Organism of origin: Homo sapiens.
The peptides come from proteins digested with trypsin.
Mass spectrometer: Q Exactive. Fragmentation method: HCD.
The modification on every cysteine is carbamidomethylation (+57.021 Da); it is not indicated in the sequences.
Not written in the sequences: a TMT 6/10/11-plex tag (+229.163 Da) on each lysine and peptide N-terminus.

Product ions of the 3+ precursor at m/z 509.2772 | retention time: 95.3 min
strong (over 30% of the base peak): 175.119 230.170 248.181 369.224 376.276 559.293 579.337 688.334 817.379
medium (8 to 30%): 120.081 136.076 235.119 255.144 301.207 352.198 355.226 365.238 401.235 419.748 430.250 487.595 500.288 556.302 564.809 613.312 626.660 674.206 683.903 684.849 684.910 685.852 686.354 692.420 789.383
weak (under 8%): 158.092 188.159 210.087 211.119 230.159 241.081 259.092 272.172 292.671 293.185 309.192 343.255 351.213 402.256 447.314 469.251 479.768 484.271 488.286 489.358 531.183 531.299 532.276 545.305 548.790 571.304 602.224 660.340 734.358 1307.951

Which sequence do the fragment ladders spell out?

The neutral mass of the precursor (m/z 509.2772, 3+) is 1524.810 Da.

y-ion ladder, read starting at the C-terminus, from H2O plus a proton (19.018):
y1 175.119: +156.101 = R
y2 272.172: +97.053 = P
y3 369.224: +97.052 = P
Between the last y ion and the whole peptide (MH+): 1156.59 = a gap, left open

The b series is read from the N-terminus and starts from a proton (1.007):
b1 301.207: +300.200 = A with the terminal +229.16
b2 430.250: +129.043 = E
b3 559.293: +129.043 = E
b4 688.334: +129.041 = E
b5 817.379: +129.045 = E

Between the cleavages of b 817.379 and y 369.224, by the precursor mass: 340.22 = a gap, left open

Putting the steps together: AEEEE<gap 340.22>PPR. This is not a full sequence.

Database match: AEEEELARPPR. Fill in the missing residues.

The gap of 340.22 is LAR, calculated 340.222.
Whole peptide: calculated 1524.810 Da, measured 1524.810.

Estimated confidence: 0.99
Marked peaks: y1-NH3+ = 158.092, y1+ = 175.119, intact tag = 230.170, y2-NH3+ = 255.144, y2+ = 272.172, b1+ = 301.207, y3-H2O+ = 351.213, y3-NH3+ = 352.198, y6++ = 355.226, y3+ = 369.224, a2+ = 402.256, y7++ = 419.748, b2+ = 430.250, y8++ = 484.271, a3+ = 531.299, y9++ = 548.790, b3+ = 559.293, y5-NH3+ = 579.337, y10++ = 613.312, a4+ = 660.340, b4+ = 688.334, y6-NH3+ = 692.420, a5+ = 789.383, b5+ = 817.379